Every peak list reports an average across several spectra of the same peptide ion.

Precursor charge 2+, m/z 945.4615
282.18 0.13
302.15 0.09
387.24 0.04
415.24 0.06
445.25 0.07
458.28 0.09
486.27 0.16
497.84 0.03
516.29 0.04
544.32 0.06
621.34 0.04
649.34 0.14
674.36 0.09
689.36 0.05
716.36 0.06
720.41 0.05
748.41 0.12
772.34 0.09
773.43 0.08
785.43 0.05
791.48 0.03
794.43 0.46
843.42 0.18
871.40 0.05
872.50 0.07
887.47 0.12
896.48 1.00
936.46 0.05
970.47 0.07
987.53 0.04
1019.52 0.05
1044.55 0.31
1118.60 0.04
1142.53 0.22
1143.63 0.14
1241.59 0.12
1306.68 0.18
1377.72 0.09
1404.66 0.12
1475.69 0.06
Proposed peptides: {"GFPLAYVGDVVGTGSS[+79.9663]RK": "45%", "GFPLAYVGDVVGTGS[+79.9663]SRK": "45%", "GFPLAYVGDVVGT[+79.9663]GSSRK": "10%"}
Protein match: Aconitate hydratase B (acnB, P36683); Residues: 230-247; Taxon: Escherichia coli
Fragment annotation for the leading candidate:
282.18,int. PLA
302.15,b(3)
387.24,a(4)
415.24,b(4)
445.25,int. PLAY
458.28,a(5)
486.27,b(5)
516.29,y(5)-H3PO4
544.32,int. PLAYV
621.34,a(6)
649.34,b(6)
674.36,y(7)-H3PO4
689.36,y(14)-H3PO4(2+)
720.41,a(7)
748.41,b(7)
772.34,y(7)
773.43,y(8)-H3PO4
794.43,y(16)-H3PO4(2+)
843.42,y(16)(2+)
871.40,y(8)
872.50,y(9)-H3PO4
896.48,p-H3PO4(2+)
936.46,p-H2O(2+)
970.47,y(9)
987.53,y(10)-H3PO4
1019.52,b(10)
1044.55,y(11)-H3PO4
1118.60,b(11)
1142.53,y(11)
1241.59,y(12)
1306.68,y(13)-H3PO4
1377.72,y(14)-H3PO4
1404.66,y(13)
1475.69,y(14)

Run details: Sample source (organism): Escherichia coli. Which fragmentation method? HCD.